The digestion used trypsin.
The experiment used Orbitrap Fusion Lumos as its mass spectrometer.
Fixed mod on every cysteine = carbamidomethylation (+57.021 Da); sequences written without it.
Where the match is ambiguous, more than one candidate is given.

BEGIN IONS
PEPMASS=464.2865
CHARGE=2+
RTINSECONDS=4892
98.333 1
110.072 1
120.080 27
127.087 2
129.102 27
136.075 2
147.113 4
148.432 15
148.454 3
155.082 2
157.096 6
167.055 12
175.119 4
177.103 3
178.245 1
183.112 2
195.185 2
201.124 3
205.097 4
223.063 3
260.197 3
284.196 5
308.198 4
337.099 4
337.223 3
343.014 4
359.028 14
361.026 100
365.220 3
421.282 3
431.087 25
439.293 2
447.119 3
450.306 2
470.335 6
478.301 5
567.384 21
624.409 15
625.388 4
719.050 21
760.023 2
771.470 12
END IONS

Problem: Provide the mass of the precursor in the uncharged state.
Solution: Mass (neutral) 926.558 Da, computed as (m/z − 1.00728) × 2.

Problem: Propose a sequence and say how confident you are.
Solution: GVFGPPLLK - secure

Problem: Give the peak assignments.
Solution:
120.080: immonium F
129.102: a2+
147.113: y1+
157.096: b2+
260.197: y2+
284.196: y5++
308.198: int. PPL
365.220: int. GPPL
421.282: int. PPLL
470.335: y4+
567.384: y5+
624.409: y6+
771.470: y7+

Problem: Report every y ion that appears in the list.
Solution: y1, y2, y4, y5, y6 and y7.

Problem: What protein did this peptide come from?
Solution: AAA+ ATPase domain-containing protein (g.12334, A0A1B6F3E5, Cuerna arida), residues 2159 to 2167.

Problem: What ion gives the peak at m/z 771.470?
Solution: m/z 771.470 is assigned as y7+, that is, the last 7 residues (FGPPLLK), charge 1+.

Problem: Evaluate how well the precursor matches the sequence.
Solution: A theoretical m/z of 464.2867 puts the error at -0.5 ppm.